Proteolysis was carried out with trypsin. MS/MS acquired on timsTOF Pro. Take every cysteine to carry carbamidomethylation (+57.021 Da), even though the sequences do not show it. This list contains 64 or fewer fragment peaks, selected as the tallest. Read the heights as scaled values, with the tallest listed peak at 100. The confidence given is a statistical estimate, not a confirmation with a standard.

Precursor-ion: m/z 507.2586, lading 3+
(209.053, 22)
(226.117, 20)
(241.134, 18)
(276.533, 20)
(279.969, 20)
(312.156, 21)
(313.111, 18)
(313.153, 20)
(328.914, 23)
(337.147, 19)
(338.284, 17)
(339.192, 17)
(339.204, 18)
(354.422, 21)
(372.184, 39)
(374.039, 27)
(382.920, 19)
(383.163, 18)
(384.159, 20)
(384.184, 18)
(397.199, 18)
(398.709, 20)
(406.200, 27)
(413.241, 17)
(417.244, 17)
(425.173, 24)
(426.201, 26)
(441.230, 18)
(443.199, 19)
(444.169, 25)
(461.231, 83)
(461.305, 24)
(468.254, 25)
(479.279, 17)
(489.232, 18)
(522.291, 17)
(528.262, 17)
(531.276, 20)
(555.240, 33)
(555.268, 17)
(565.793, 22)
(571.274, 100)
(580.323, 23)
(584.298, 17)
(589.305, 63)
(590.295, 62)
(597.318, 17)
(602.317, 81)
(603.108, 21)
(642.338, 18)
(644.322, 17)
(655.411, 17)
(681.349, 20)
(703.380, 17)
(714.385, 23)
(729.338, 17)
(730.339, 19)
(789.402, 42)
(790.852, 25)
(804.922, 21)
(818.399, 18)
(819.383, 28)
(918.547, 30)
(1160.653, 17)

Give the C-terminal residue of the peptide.
Lysine (K).

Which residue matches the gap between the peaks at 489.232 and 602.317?
The distance between the peaks is 113.085, which fits the residue mass of leucine or isoleucine (L/I), 113.084.

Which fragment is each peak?
461.23,y4
589.31,y5
789.40,y7
580.32,y10++
681.35,y12++
489.23,b5
602.32,b6
818.40,b8
565.79,b11++
372.18,y3-H2O
571.27,y5-H2O
584.30,b6-H2O

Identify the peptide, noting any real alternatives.
ASSDKLESIQAENK - 99%